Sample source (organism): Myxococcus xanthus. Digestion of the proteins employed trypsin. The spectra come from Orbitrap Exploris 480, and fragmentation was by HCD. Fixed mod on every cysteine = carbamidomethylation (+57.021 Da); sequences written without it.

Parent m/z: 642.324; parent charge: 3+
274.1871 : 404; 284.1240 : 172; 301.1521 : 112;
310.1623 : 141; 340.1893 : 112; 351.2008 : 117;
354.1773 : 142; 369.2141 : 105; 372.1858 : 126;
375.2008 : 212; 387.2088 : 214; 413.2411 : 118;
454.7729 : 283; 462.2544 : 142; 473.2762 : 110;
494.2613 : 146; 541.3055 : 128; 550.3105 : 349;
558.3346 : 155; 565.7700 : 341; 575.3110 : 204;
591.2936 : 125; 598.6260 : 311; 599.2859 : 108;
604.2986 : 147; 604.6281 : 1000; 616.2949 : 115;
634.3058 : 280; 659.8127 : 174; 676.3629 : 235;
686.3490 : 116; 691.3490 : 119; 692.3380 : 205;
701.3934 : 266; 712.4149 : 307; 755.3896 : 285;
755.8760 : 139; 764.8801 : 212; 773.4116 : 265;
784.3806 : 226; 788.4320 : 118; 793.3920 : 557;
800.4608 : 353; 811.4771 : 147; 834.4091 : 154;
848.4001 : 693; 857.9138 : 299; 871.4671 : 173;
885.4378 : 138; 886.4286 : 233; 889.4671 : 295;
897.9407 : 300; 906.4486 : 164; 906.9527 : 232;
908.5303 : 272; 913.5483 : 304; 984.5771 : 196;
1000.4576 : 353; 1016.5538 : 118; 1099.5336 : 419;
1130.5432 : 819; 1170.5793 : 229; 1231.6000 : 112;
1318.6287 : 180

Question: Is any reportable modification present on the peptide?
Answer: No, none.

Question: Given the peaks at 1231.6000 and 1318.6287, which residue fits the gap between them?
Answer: Gap: 87.0287 | Match: serine (S) | Residue mass: 87.0320

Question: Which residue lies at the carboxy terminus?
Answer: Arginine, i.e. R.

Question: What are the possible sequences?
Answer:
- LPEGPISTPFGHTEWTR [99%]

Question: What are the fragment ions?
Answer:
  284.1240 int. PEG
  340.1893 b3
  462.2544 y3
  494.2613 b5
  565.7700 y9²⁺
  591.2936 y4
  604.6281 y16³⁺
  616.2949 y10²⁺
  659.8127 y11²⁺
  676.3629 b7-H2O
  692.3380 y5
  755.8760 y13-H2O²⁺
  764.8801 y13²⁺
  784.3806 y14-H2O²⁺
  793.3920 y14²⁺
  857.9138 y15²⁺
  886.4286 y7
  897.9407 y16-NH3²⁺
  906.4486 y16²⁺
  906.9527 y16²⁺ isotope
  1130.5432 y9
  1231.6000 y10
  1318.6287 y11
Likely interfering peptide: SAAAALVEVAVQR, 2+, precursor 642.87. Ions: b4 301.1521, y6 701.3934, y7 800.4608, y8 913.5483